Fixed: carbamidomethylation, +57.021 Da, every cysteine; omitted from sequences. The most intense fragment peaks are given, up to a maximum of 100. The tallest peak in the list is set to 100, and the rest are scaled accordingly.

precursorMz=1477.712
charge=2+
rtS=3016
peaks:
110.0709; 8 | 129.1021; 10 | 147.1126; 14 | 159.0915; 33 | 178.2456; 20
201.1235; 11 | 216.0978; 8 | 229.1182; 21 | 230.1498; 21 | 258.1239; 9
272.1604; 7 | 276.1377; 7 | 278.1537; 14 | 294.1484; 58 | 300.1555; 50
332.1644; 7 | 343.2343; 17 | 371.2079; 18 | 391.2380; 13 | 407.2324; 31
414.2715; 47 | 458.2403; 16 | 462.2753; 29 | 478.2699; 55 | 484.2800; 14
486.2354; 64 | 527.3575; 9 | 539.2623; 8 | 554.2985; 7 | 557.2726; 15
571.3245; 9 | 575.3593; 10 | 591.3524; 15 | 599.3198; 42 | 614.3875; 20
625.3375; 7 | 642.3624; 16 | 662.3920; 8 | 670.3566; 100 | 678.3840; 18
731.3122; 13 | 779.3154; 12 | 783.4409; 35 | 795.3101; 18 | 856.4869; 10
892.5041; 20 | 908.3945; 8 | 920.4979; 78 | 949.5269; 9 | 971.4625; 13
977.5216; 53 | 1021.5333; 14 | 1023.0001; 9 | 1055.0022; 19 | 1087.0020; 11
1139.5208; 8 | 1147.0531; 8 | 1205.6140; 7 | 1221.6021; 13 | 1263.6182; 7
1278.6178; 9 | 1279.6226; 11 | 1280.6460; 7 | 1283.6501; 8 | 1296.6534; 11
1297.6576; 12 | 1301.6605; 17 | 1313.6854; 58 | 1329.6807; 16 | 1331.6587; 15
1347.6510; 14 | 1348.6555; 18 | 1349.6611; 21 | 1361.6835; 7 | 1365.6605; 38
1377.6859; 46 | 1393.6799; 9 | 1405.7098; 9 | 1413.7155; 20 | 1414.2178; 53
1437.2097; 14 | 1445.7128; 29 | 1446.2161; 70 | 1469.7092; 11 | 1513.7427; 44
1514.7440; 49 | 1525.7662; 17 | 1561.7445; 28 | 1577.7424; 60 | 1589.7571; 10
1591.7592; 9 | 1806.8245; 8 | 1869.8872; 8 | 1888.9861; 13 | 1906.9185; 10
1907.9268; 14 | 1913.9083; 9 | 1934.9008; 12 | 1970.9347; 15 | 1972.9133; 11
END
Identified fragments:
147.11  y1 +K
294.15  y2 +M[+15.9949]
407.23  y3 +I
478.27  y4 +A
591.35  y5 +I
678.38  y6 +S
1021.53  y9 +TNQ
1377.69  y12 +PMQ
1589.76  y14 +PD
229.12  b2 +DL
300.16  b3 +A
486.24  b4 +W
599.32  b5 +I
670.36  b6 +A
783.44  b7 +L
920.50  b8 +H
977.52  b9 +G
1221.60  b11 +PM[+15.9949]
1365.66  b13 +GS
1577.74  b15 +PD
129.10  y1-H2O
230.15  y2-CH4SO
276.14  y2-H2O
343.23  y3-CH4SO
414.27  y4-CH4SO
527.36  y5-CH4SO
614.39  y6-CH4SO
856.49  y8-CH4SO
1263.62  y11-NH3
1313.69  y12-CH4SO
1525.77  y14-CH4SO
1913.91  y18-CH4SO
1970.93  y19-CH4SO
1301.66  b13-CH4SO
1347.65  b13-H2O
1513.74  b15-CH4SO
1869.89  b18-CH4SO
201.12  a2
272.16  a3
458.24  a4
571.32  a5
642.36  a6
892.50  a8
949.53  a9
1445.71  precursor-CH4SO++
216.10  int(TN)
258.12  int(AW)
332.16  int(AIM[+15.9949])
371.21  int(LAW)
110.07  immonium H
159.09  immonium W
1348.66  b13-H2O 13C
1349.66  b13-H2O 13C2
1446.22  precursor-CH4SO++ 13C
1514.74  b15-CH4SO 13C
Potential peptides:
1. DLAWIALHGPM[+15.9949]GSPDPMQTNQSIAIM[+15.9949]K (firm, 98%)
PTMs: oxidation on M11 and oxidation on M26
Calculated monoisotopic mass: 2953.4136 Da
Share of listed intensity explained: 72%
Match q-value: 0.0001

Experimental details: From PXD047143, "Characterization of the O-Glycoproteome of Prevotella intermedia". Sampled organism(s): Prevotella intermedia ATCC 25611 = DSM 20706. Conditions of this sample: strain: ATCC 25611. Proteolytic enzyme: trypsin. Data acquired on Orbitrap Fusion Lumos.